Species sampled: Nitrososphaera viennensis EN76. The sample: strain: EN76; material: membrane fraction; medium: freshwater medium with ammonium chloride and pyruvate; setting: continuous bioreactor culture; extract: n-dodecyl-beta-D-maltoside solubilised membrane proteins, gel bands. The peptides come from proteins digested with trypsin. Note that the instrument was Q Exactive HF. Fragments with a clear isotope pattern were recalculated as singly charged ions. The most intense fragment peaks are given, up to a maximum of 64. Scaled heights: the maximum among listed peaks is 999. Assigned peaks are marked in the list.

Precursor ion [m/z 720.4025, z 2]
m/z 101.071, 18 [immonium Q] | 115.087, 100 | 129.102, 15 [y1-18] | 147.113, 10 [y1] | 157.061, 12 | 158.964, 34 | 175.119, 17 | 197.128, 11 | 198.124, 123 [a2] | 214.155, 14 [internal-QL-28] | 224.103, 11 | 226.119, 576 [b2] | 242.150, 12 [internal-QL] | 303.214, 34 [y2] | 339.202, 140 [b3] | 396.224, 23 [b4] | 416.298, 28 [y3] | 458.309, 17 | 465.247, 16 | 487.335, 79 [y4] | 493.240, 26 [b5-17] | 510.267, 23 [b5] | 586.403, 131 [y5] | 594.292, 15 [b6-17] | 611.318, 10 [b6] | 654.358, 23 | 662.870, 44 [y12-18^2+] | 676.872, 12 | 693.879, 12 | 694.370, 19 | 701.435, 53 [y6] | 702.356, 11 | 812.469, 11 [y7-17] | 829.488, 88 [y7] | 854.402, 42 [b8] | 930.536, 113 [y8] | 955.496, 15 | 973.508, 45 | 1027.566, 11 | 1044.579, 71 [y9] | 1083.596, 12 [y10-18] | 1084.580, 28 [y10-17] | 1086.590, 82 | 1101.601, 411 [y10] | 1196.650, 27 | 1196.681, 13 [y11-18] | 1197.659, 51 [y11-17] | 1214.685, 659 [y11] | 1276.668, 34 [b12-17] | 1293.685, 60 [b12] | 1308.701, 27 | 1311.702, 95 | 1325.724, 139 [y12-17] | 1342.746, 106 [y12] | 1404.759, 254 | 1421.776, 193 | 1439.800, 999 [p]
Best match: PQLGNTQDVALRK
Conf.: secure
Next best: n/a
Chemical formula: C61H106N20O20
Mass error: +0.8 ppm
Bonds covered: 12 of 12
From protein: ABC uptake transporter, substrate-binding protein (NVIE_024150, A0A060HND3)
Protein's organism: Nitrososphaera viennensis
Peptide ends: one end was not made by the enzyme